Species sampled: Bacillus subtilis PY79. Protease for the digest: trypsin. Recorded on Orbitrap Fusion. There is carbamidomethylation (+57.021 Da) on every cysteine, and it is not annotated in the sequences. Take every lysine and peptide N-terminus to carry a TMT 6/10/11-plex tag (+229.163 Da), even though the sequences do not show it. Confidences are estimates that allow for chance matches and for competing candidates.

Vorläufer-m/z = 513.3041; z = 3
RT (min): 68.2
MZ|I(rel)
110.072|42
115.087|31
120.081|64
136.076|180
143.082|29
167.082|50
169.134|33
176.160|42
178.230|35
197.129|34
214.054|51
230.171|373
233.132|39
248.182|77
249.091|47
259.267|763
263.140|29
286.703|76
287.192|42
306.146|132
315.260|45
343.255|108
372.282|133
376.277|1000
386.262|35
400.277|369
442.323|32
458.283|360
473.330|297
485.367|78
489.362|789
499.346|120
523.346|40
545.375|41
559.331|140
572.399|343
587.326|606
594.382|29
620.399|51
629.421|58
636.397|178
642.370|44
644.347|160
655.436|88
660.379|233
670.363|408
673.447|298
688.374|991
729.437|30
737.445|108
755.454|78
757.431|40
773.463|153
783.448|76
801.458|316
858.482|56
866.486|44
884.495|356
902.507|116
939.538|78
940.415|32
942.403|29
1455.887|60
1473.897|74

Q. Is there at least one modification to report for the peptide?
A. Reportable modification: yes; oxidation on M7.

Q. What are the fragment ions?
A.
mz,ion
230.171,cleaved tag
249.091,int TM[Oxidation]
315.260,a1
343.255,b1
376.277,y1
458.283,b2
489.362,y2
559.331,a3
572.399,y3-CH4SO
587.326,b3
636.397,y3
660.379,a4
670.363,b4-H2O
673.447,y4-CH4SO
688.374,b4
737.445,y4
773.463,a5
783.448,b5-H2O
801.458,b5
884.495,b6-H2O
902.507,b6

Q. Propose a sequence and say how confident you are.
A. LDETLTM[Oxidation]LK (very strong)

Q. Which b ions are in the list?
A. b1, b2, b3, b4, b5 and b6.

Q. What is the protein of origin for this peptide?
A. Putative aminopeptidase YsdC (ysdC, P94521), residues 4 to 12.

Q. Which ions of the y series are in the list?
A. y1, y2, y3 and y4.